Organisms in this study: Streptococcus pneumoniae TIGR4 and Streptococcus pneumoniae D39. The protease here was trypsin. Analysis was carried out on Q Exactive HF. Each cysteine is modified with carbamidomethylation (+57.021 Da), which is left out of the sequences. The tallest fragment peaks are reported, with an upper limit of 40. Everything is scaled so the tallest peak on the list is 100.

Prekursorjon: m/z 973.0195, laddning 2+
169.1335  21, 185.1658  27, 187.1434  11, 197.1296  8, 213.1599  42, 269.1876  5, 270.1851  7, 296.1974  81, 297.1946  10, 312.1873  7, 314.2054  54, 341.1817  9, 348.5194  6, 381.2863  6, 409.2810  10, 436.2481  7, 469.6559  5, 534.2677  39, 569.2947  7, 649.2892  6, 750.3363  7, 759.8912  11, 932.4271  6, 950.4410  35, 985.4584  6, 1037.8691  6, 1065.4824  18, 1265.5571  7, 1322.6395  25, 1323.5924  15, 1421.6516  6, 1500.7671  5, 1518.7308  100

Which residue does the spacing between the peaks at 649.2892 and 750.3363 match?
Gap: 101.0471 | Match: threonine (T) | Residue mass: 101.0477

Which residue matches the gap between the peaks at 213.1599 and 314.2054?
The residue mass of threonine (T) is 101.0477, which matches the gap of 101.0455.

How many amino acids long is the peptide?
It has 19 residues.

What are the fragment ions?
534.2677,y5
649.2892,y6 +D
750.3363,y7 +T
950.4410,y9 +SL
1065.4824,y10 +D
1322.6395,y13 +GSI
1518.7308,y15 +PV
213.1599,b2 +IV
314.2054,b3 +T
932.4271,y9-H2O
296.1974,b3-H2O
409.2810,b4-H2O
185.1658,a2
169.1335,internal PV-CO
197.1296,internal PV
341.1817,internal PVGS
569.2947,internal PVGSID

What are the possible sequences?
IVTIPVGSIDSLTDSSQGR (very strong)

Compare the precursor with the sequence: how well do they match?
Theory gives m/z 973.0155; the error is then +4.1 ppm.